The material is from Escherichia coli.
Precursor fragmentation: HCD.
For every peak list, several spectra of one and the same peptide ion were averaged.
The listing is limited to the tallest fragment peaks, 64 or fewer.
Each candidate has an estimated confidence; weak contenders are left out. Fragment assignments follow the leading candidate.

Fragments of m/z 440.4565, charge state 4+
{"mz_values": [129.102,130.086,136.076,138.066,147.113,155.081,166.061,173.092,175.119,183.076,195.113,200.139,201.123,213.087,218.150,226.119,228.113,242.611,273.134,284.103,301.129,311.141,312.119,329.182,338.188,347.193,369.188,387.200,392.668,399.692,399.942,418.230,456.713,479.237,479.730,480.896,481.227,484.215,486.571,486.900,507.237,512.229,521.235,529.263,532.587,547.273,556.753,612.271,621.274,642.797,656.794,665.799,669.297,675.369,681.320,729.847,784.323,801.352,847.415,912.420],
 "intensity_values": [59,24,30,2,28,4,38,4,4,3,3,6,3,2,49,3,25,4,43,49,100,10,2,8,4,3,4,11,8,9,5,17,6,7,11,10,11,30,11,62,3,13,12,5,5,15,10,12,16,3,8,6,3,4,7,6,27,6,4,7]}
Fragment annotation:
m/z 129.102: y1-18
m/z 130.086: y1-17
m/z 136.076: immonium Y
m/z 147.113: y1
m/z 200.139: y2-18
m/z 201.123: y2-17
m/z 213.087: internal-PD
m/z 218.150: y2
m/z 273.134: a2
m/z 301.129: b2
m/z 329.182: y3-18
m/z 338.188: y6(2+)
m/z 347.193: y3
m/z 369.188: internal-PDR
m/z 392.668: b6(2+)
m/z 399.692: y14(4+)
m/z 399.942: y14(4+) 13C
m/z 418.230: y4
m/z 479.237: y9-18(2+)
m/z 479.730: y9-17(2+)
m/z 484.215: internal-PDRN(deam)
m/z 486.900: y13(3+)
m/z 529.263: y5-18
m/z 532.587: y14(3+)
m/z 547.273: y5
m/z 612.271: internal-PDRN(deam)Q
m/z 669.297: internal-PDRN(deam)QG
m/z 675.369: y6
m/z 681.320: y12(2+)
m/z 729.847: y13(2+)
m/z 847.415: y8
Matches:
#1 YHPDRN(deam)QGDKEAEAK (prob. 98%)
PTMs: deamidation on N6
Molecular formula: C73H111N23O28
Monoisotopic mass: 1757.7969 Da
Backbone bonds with an ion: 11 of 14
From protein: Chaperone protein DnaJ (dnaJ, P08622)